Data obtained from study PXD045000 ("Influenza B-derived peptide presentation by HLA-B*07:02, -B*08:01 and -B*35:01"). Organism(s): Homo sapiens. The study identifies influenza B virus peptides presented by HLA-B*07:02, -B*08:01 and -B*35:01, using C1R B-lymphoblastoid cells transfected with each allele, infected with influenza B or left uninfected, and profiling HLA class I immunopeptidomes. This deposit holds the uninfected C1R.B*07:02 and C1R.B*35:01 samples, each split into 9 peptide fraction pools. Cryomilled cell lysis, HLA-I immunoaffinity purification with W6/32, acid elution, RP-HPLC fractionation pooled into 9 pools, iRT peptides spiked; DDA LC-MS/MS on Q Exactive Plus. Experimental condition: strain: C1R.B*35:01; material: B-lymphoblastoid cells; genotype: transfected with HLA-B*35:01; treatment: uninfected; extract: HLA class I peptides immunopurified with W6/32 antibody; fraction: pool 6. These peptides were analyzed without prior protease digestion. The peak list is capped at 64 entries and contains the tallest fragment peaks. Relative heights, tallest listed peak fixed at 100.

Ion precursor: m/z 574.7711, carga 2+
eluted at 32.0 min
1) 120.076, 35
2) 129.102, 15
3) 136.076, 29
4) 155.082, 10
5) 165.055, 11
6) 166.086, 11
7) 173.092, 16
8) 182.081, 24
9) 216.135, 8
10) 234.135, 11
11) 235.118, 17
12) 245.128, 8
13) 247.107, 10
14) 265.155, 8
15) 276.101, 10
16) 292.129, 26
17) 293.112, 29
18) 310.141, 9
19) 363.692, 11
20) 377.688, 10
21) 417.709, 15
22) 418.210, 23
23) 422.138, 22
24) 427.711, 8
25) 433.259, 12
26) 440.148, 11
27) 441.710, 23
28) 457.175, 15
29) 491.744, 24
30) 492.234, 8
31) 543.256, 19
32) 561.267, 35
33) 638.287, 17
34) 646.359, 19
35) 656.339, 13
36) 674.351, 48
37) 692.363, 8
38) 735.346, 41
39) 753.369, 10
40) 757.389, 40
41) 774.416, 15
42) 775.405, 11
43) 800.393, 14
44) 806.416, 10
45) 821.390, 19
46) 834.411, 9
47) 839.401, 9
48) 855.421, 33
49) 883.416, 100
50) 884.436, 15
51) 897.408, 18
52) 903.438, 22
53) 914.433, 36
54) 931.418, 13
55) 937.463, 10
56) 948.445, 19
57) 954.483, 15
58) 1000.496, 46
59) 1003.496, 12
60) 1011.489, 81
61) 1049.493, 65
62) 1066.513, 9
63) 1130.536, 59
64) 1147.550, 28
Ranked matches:
1) EASKYIM(ox)QY | 0.99
Theoretical neutral mass: 1147.5220 Da | Error: +4.9 ppm | Matched intensity: 22% | Bonds covered: 4 of 8 | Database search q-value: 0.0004 | Source protein: Unconventional myosin-Id (MYO1D, O94832) | Organism: Homo sapiens | Measured neutral mass: 1147.528 Da
Ions assigned:
182.081,y1
310.141,y2
457.175,y3
948.445,y7
692.363,b6
839.401,b7
292.129,y2-H2O
293.112,y2-NH3
440.148,y3-NH3
931.418,y7-NH3
561.267,b5-H2O
674.351,b6-H2O
821.390,b7-H2O
173.092,a2
136.076,Y immonium